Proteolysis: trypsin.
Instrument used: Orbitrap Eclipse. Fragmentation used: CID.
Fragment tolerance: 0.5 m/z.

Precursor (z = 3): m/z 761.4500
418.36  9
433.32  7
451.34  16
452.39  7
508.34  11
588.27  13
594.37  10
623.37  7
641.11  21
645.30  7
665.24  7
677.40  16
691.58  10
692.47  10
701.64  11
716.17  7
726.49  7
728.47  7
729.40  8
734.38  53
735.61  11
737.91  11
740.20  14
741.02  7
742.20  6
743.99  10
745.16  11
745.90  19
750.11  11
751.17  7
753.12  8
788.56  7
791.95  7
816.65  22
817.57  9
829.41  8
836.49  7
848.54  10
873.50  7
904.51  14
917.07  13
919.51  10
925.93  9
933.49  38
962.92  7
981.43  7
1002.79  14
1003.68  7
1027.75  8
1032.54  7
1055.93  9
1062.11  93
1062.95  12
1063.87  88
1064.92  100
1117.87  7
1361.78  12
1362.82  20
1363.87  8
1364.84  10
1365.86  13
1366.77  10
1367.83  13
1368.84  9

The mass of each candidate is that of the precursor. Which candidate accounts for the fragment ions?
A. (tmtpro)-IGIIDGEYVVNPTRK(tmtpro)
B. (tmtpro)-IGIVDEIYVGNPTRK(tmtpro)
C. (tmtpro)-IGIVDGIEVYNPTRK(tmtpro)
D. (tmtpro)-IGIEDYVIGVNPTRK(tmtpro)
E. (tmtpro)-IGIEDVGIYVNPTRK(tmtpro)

A, which is (tmtpro)-IGIIDGEYVVNPTRK(tmtpro). Count the b and y ions that match: 14 for A, 8 for B, 8 for C, 7 for D and 7 for E.

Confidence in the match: 99%
Peaks accounted for:
418.36  b1
433.32  y1-18
451.34  y1
641.11  y8^2
691.58  y3-17
701.64  b4
734.38  y10^2
816.65  b5
817.57  b5 M+1
873.50  b6
904.51  y13^2
919.51  y5
933.49  y14^2
1002.79  b7
1003.68  b7 M+1
1117.87  y7